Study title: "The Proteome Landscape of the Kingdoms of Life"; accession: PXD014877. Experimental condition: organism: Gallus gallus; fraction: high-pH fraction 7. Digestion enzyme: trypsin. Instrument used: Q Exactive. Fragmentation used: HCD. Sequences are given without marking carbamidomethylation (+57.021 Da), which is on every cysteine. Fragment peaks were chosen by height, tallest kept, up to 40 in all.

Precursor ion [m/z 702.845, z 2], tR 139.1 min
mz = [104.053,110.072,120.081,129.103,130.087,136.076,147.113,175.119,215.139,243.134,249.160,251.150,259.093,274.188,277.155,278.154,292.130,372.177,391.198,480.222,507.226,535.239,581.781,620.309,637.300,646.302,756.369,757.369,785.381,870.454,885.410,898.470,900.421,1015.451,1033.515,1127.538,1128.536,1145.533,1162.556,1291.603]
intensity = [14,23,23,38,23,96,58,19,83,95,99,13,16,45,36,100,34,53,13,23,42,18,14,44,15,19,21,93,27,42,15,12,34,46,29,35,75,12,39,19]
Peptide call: IEEYLHINDMK, moderate, 70% or IEEYLHLNDMK, very weak, 30%
These differ only by I and L, which have the same mass.
Fragment annotation for the first candidate: 104.053 M immonium, 110.072 H immonium, 129.103 y1-H2O+, 130.087 y1-NH3+, 136.076 Y immonium, 147.113 y1+, 215.139 a2+, 243.134 b2+, 249.160 int YL-CO, 251.150 int LH, 259.093 int EE, 277.155 int YL, 278.154 y2+, 372.177 b3+, 480.222 int HIND, 507.226 y4+, 535.239 b4+, 581.781 y9++, 620.309 y5+, 637.300 y10-H2O++, 646.302 y10++, 757.369 y6+, 785.381 b6+, 870.454 y7+, 898.470 b7+, 1033.515 y8+, 1127.538 b9+, 1145.533 y9-NH3+, 1162.556 y9+, 1291.603 y10+